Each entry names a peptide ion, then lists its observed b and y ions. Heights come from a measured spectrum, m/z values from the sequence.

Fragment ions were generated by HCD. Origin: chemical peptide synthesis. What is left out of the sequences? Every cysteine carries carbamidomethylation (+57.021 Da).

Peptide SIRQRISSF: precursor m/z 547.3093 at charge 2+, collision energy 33
(893.495 167) y7
(609.336 250) y5
(464.770 583) b8^2+
(447.251 333) y7^2+
(421.254 167) b7^2+
(377.738 83) b6^2+
(357.224 250) b3
(340.150 167) y3
(321.196 667) b5^2+
(253.118 917) y2
(201.123 417) b2
(166.086 1000) y1

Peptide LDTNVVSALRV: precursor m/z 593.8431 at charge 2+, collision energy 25
(1073.595 80) y10
(958.568 170) y9
(913.499 10) b9
(857.520 130) y8
(800.415 20) b8
(743.477 160) y7
(729.378 30) b7
(644.409 1000) y6
(642.346 90) b6
(545.341 640) y5
(543.277 310) b5
(535.304 60) b10^2+
(479.788 90) y9^2+
(458.309 240) y4
(444.209 90) b4
(387.271 130) y3
(330.166 60) b3
(274.187 70) y2
(229.118 200) b2
(118.086 10) y1

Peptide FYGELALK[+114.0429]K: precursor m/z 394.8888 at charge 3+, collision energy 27
(872.520 180) y7
(815.499 330) y6
(686.456 450) y5
(681.324 40) b6
(610.287 160) b5
(573.372 1000) y4
(518.295 30) y8^2+
(502.335 910) y3
(497.203 340) b4
(436.764 20) y7^2+
(408.253 80) y6^2+
(389.251 790) y2
(368.160 200) b3
(343.732 80) y5^2+
(311.139 360) b2
(287.190 30) y4^2+
(251.671 40) y3^2+
(147.113 150) y1

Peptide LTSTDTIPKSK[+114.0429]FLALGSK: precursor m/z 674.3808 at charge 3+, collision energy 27
(1289.758 150) y11
(1064.610 30) y9
(954.525 360) y17^2+
(904.002 1000) y16^2+
(860.486 210) y15^2+
(809.962 210) y14^2+
(752.448 150) y13^2+
(735.440 30) y7
(701.924 90) y12^2+
(645.382 510) y11^2+
(619.293 20) b6
(596.856 10) y10^2+
(588.372 20) y6
(518.246 40) b5
(475.287 20) y5
(404.250 20) y4
(291.166 40) y3
(234.145 10) y2
(215.139 190) b2
(147.113 10) y1

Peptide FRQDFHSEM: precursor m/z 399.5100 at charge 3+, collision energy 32
(831.390 50) b6
(694.331 610) b5
(547.262 1000) b4
(524.236 90) b8^2+
(459.714 220) b7^2+
(432.235 60) b3
(416.198 330) b6^2+
(304.177 130) b2
(274.135 10) b4^2+
(150.058 320) y1

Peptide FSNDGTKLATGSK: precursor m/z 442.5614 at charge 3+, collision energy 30
(977.526 40) y10
(862.499 30) y9
(750.342 100) b7
(704.430 30) y7
(589.804 150) y12^2+
(576.335 740) y6
(546.288 100) y11^2+
(489.267 190) y10^2+
(463.251 1000) y5
(431.753 120) y9^2+
(392.214 670) y4
(352.719 20) y7^2+
(291.166 330) y3
(288.671 20) y6^2+
(235.108 280) b2
(234.145 120) y2
(232.129 20) y5^2+
(147.113 160) y1

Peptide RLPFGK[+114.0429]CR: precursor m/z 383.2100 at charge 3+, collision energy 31
(781.377 60) y5
(634.309 320) y4
(577.287 380) y3
(571.335 70) b5
(514.314 70) b4
(367.245 40) b3
(335.150 280) y2
(289.147 70) y3^2+
(270.192 1000) b2
(184.126 30) b3^2+
(175.119 80) y1

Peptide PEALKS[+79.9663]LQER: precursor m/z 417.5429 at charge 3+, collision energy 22
(712.303 100) y5
(577.284 570) y9^2+
(545.304 250) y4
(539.319 340) b5
(512.763 1000) y8^2+
(477.244 170) y7^2+
(432.220 440) y3
(420.702 130) y6^2+
(411.224 300) b4
(304.162 170) y2
(298.140 220) b3
(270.163 70) b5^2+
(227.103 360) b2
(175.119 130) y1

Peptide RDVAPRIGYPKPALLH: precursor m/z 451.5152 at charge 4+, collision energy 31
(711.404 20) b13^2+
(627.359 340) b11^2+
(563.312 50) b10^2+
(550.335 290) y5
(549.995 20) b15^3+
(514.785 1000) b9^2+
(512.300 40) b14^3+
(453.282 70) y4
(450.926 30) b12^3+
(442.241 30) b4
(433.254 170) b8^2+
(418.575 10) b11^3+
(382.245 40) y3
(371.204 20) b3
(348.201 20) b6^2+
(275.671 240) y5^2+
(272.135 30) b2
(270.164 10) b7^3+
(269.161 80) y2
(156.077 220) y1